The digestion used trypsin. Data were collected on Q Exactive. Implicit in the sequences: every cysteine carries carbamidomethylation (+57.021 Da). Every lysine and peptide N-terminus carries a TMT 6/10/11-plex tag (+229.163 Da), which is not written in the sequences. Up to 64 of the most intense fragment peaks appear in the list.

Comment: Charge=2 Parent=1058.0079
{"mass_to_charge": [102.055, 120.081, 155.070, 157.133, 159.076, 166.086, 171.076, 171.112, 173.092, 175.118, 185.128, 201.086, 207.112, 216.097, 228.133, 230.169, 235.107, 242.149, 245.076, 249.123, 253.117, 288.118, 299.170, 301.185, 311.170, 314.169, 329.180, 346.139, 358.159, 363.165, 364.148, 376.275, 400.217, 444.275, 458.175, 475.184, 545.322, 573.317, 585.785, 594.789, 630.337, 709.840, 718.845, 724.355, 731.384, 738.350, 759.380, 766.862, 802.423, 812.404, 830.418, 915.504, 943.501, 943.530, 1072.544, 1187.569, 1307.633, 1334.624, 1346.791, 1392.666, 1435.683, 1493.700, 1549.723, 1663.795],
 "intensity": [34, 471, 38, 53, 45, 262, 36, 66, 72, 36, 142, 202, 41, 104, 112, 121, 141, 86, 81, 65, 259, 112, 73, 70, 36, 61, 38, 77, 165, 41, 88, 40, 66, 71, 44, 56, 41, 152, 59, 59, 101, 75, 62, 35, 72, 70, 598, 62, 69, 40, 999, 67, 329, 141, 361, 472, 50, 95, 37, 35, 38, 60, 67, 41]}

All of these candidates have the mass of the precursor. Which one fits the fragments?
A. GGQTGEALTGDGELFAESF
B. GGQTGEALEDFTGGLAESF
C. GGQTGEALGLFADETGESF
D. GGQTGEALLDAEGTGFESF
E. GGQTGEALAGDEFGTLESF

Candidate B. How many b and y ions does each candidate match? 7 for A, 11 for B, 7 for C, 7 for D and 7 for E.

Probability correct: 0.99
Peak labels:
166.086 y1
253.117 y2
573.317 b4
630.337 b5
759.380 b6
830.418 b7
943.501 b8
1072.544 b9
1187.569 b10
1435.683 b12
1549.723 b14
235.107 y2-H2O
364.148 y3-H2O
812.404 b7-H2O
444.275 a3
545.322 a4
731.384 a6
802.423 a7
915.504 a8
157.133 internal-AL-CO
159.076 internal-TG
171.112 internal-GL
173.092 internal-EA-CO
185.128 internal-AL
201.086 internal-EA
216.097 internal-TGG
228.133 internal-GGL
242.149 internal-GLA
245.076 internal-ED
249.123 internal-FT
288.118 internal-TGE
299.170 internal-GGLA
314.169 internal-EAL
329.180 internal-TGGL
358.159 internal-LED
363.165 internal-FTGG
102.055 immonium E
120.081 immonium F
230.169 intact tag